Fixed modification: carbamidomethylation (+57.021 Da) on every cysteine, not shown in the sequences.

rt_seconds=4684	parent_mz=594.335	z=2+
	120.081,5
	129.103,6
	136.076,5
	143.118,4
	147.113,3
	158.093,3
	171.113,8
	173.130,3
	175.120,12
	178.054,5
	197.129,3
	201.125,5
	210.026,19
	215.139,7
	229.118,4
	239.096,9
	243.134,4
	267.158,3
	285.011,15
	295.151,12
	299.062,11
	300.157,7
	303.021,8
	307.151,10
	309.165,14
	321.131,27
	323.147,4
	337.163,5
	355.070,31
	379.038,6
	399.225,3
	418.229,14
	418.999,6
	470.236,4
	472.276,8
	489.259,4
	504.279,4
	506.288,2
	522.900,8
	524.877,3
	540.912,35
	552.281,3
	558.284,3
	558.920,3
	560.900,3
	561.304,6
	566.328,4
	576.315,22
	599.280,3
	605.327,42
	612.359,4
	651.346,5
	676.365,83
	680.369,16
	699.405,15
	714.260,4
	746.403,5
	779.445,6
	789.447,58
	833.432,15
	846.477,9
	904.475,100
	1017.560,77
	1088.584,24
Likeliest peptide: VALDLATTVER 99%
Formula: C51H90N14O18; Theoretical neutral mass: 1186.6558 Da; Protein match: Phototropin (PHOT, Q8LPD9); Organism: Chlamydomonas reinhardtii; Precursor neutral mass: 1186.655 Da; Stretches of unproven order: V1-A2, T8-E10
What each peak is: 175.120: y1; 504.279: y4; 605.327: y5; 676.365: y6; 789.447: y7; 904.475: y8; 1017.560: y9; 171.113: b2; 399.225: b4; 158.093: y1-NH3; 143.118: a2; 173.130: internal TV-CO; 201.125: internal TV; 229.118: internal LD; 300.157: internal ALD

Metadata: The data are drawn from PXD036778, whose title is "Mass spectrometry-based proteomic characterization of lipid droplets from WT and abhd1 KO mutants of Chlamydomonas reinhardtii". Taxon: Chlamydomonas reinhardtii. Sample details: material: isolated lipid droplets; treatment: nitrogen starvation; genotype: abhd1-1 knockout. Proteolysis was carried out with trypsin. The spectra were recorded on Q Exactive HF.